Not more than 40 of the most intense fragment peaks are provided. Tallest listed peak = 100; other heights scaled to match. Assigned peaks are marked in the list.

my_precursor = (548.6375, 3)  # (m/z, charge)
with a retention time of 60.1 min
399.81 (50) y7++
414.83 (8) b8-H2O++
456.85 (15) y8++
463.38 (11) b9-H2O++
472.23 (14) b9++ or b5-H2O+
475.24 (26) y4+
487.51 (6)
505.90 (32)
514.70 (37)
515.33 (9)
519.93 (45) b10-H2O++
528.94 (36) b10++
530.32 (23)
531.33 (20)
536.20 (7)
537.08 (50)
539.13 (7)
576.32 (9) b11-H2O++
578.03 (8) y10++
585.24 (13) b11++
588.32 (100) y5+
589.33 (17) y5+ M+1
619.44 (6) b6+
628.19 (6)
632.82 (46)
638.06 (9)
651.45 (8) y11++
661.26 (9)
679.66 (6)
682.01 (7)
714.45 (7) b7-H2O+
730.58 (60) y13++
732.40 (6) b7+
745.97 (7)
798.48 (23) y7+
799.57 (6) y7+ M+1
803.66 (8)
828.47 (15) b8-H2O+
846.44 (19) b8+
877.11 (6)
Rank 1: ALTGFEINPIIAEQK
Assignment confidence: 0.99
Mods: none
Elemental formula: C75H122N18O23
Theoretical neutral mass: 1642.8930 Da
Precursor mass error: -1.4 ppm
Intensity explained: 63%
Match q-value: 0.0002
Order not shown by the fragments: A1-L2, T3-G4, P9-I10, A12-K15

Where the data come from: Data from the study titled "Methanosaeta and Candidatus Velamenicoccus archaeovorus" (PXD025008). Conditions of this sample: run type: fraction series; organism: Methanosaeta and Candidatus Velamenicoccus archaeovorus (enrichment culture); material: cells; medium: methanogenic medium with limonene as carbon source; extract: 10 000 S pellet (10kS cells); fraction: gel slice 02. The proteins were cleaved with trypsin. Measured on LTQ Orbitrap Velos (CID). The fragment scans are low resolution (about ±0.5 m/z).